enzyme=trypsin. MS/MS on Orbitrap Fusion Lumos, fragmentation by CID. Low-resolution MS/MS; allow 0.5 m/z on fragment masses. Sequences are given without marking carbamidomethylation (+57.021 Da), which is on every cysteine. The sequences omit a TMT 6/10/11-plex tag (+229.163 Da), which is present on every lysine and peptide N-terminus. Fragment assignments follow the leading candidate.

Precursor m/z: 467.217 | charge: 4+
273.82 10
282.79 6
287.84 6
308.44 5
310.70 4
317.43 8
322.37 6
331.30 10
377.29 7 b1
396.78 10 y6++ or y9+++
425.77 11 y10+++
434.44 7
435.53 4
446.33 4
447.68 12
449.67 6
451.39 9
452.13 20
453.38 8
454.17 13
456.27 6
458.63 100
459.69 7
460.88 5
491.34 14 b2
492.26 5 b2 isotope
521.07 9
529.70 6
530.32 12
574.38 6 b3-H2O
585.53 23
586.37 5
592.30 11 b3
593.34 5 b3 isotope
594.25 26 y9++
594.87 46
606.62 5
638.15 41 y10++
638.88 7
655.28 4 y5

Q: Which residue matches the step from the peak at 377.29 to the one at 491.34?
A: For a gap of 114.05, the match is asparagine (N), with residue mass 114.04.

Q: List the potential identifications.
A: FNTSEEHHADMYR
Confidence in the match: confident

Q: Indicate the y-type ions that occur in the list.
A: y5, y9 and y10.